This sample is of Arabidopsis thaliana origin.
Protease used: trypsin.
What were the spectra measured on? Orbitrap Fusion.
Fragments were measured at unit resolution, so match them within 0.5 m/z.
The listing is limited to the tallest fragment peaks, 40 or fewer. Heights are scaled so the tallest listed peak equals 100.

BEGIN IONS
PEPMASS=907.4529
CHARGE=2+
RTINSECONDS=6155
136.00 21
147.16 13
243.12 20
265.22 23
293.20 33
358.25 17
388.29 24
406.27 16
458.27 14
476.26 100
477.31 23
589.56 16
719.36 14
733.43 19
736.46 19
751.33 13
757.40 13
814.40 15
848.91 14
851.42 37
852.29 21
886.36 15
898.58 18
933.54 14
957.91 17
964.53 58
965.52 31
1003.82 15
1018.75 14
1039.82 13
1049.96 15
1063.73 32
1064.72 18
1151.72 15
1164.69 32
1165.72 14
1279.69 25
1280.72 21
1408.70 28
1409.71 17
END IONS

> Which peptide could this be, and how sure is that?
EYLEDTVIDFIPTMK (confident, 99%)

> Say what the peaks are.
136.00 is immonium Y; 147.16 is y1; 265.22 is a2; 293.20 is b2; 388.29 is b3-H2O; 406.27 is b3; 458.27 is y4-H2O; 476.26 is y4; 477.31 is y4 M+1; 589.56 is y5; 719.36 is y6-NH3; 733.43 is b6-H2O; 736.46 is y6; 751.33 is b6; 851.42 is y7; 852.29 is y7 M+1; 898.58 is parent-H2O++; 964.53 is y8; 965.52 is y8 M+1; 1063.73 is y9; 1064.72 is y9 M+1; 1164.69 is y10; 1165.72 is y10 M+1; 1279.69 is y11; 1280.72 is y11 M+1; 1408.70 is y12; 1409.71 is y12 M+1

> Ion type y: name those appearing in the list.
y1, y4, y5, y6, y7, y8, y9, y10, y11 and y12.

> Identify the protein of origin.
UDP-glycosyltransferase 85A1 (UGT85A1, Q9SK82), residues 180 to 194 (shared; other genes: 4).